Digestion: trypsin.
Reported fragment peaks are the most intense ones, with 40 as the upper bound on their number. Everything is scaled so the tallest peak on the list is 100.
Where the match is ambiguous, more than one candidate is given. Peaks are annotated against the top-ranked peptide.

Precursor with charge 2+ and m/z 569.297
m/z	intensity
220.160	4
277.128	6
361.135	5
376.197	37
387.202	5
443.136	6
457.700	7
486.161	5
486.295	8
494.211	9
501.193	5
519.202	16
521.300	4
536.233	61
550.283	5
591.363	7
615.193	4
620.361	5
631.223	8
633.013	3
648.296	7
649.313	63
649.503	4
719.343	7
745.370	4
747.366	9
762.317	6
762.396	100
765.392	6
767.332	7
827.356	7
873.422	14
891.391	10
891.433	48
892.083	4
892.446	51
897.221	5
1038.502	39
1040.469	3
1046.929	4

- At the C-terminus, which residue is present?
  Arginine (R).

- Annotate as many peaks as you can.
  y3 (376.197); y4 (536.233); y5 (649.313); y7 (891.433); y8 (1038.502); b6 (762.396); y4-NH3 (519.202); y6-NH3 (745.370); y7-H2O (873.422)

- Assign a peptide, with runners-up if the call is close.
  VFELIC(cam)SNR
Estimated confidence: confident